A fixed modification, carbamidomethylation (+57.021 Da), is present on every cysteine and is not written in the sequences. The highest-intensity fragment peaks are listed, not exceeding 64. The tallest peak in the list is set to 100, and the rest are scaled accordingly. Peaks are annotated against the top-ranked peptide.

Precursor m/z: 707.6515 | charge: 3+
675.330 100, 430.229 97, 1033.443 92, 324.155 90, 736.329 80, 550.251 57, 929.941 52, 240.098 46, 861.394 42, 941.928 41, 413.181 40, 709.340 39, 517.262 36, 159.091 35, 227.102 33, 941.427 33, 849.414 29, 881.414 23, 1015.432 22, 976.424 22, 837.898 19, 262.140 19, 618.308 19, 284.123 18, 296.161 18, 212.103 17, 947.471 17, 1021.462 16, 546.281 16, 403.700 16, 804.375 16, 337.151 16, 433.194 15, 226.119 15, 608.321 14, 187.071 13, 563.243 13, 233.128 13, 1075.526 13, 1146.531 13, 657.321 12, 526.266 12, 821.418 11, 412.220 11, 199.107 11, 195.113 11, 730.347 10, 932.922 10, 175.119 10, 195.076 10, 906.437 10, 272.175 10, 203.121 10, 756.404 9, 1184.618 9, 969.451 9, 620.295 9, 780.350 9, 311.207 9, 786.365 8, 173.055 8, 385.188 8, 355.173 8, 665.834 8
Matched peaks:
ion	m/z
y7	675.33
y4	430.23
y11	1033.44
internal PPE	324.16
internal PPEPEW	736.33
internal PPEPE	550.25
b2	240.10
y9	861.39
y18²⁺ 13C	941.93
internal PEW	413.18
y5	517.26
immonium W	159.09
internal PE	227.10
y18²⁺	941.43
y11-H2O	1015.43
y10	976.42
y2	262.14
y6	618.31
internal PAD	284.12
a2	212.10
y8	804.38
b3	337.15
internal QP	226.12
internal GE	187.07
b5	563.24
y12	1146.53
y7-H2O	657.32
internal PEWI	526.27
y4-H2O	412.22
internal PE-CO	199.11
internal PP	195.11
y18-NH3²⁺	932.92
y8-H2O	786.37
internal GD	173.06
Ranked matches:
1. [Gln->pyro-Glu]-QQPPEPEWIGDGEGTSPADK, probability 99%
Theoretical neutral mass: 2119.9334 Da
Precursor mass error: -0.4 ppm
Matched intensity: 71%
Backbone bonds with an ion: 13 of 19
From protein: ATP-binding cassette sub-family F member 1 (Abcf1, Q6P542)
Residues: 7-26
Residues the ladder does not order: Q1-Q2, P4-E5, P6-W8, P17-A18, D19-K20

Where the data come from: The specimen is from Mus musculus. Sample details: strain: B16F10; material: cells; genotype: stable expression of TurboID-MFN2; extract: streptavidin pull-down of biotinylated proteins. Proteins were subjected to digestion with trypsin. MS2 spectra: HCD, acquired on Q Exactive.